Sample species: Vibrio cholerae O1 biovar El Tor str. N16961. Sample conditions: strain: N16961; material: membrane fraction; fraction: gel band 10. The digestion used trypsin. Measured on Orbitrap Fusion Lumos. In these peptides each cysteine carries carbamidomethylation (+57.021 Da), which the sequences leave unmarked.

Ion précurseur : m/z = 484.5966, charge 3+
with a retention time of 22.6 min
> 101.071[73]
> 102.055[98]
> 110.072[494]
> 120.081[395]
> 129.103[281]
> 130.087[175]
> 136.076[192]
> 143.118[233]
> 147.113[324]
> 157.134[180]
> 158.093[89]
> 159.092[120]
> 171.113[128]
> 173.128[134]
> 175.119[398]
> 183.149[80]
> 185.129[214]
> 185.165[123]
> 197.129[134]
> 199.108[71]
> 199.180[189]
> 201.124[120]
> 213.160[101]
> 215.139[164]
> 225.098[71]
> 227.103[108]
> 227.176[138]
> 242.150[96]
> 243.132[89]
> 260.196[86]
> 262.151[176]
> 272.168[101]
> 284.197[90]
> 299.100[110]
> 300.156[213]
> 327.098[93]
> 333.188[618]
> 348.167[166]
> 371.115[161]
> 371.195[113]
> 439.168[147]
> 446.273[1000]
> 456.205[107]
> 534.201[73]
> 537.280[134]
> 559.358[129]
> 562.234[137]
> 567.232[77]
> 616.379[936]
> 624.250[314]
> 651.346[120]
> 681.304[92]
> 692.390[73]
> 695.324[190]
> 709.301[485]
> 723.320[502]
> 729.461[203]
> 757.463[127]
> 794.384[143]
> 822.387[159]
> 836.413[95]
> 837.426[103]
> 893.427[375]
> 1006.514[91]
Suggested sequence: DWHQGVIGILASR, very high
Modifications: none
Chemical formula: C65H102N20O18
Error: -0.1 ppm
Explained intensity: 57%
Bonds covered: 9 of 12
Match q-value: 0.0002
Protein: Single-stranded-DNA-specific exonuclease RecJ (VC_2417, Q9KPF1)
Residues: 367-379
Species: Vibrio cholerae
Identified fragments:
175.119,y1
262.151,y2
333.188,y3
446.273,y4
559.358,y5
616.379,y6
729.461,y7
567.232,b4
624.250,b5
723.320,b6
836.413,b7
893.427,b8
1006.514,b9
158.093,y1-NH3
695.324,a6
143.118,int(IG-CO)
157.134,int(LA-CO)
171.113,int(IG)
185.129,int(LA)
185.165,int(VI-CO)
199.180,int(IL-CO)
213.160,int(VI)
227.176,int(IL)
284.197,int(IGI)
101.071,Imm-Q
110.072,Imm-H
159.092,Imm-W